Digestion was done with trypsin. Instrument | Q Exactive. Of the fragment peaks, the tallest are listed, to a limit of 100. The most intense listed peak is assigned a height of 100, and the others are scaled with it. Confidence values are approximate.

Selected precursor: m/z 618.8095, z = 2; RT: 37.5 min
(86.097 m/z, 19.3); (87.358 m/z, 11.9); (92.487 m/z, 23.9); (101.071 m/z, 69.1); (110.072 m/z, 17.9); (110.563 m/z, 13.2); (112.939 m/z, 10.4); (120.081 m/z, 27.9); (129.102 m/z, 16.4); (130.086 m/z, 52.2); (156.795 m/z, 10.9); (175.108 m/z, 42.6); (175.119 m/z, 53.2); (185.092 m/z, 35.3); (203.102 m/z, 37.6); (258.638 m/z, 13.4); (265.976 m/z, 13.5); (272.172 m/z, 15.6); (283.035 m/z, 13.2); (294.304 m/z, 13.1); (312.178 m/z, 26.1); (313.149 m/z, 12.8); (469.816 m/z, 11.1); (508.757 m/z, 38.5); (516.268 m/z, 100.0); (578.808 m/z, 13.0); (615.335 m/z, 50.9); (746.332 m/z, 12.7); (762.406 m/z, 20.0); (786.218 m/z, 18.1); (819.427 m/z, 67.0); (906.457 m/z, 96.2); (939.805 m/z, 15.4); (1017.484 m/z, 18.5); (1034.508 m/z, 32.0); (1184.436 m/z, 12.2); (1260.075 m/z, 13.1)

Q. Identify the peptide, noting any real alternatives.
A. TTQSGFVGFHR
How sure: firm
Competing matches: none

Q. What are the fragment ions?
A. Imm-Q (101.071), Imm-H (110.072), Imm-F (120.081), a2 (175.108), y1 (175.119), b2-H2O (185.092), b2 (203.102), y2 (312.178), b3-H2O (313.149), y9-H2O^2+ (508.757), y4 (516.268), y5 (615.335), y6 (762.406), y7 (819.427), y8 (906.457), y9-NH3 (1017.484), y9 (1034.508)

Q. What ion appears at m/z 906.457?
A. The peak at m/z 906.457 is the ion y8, which here means the last 8 residues (SGFVGFHR), charge 1+.

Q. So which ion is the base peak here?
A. What appears at m/z 516.268 is y4, namely the last 4 residues (GFHR), charge 1+.

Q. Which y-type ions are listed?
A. y1, y2, y4, y5, y6, y7, y8 and y9.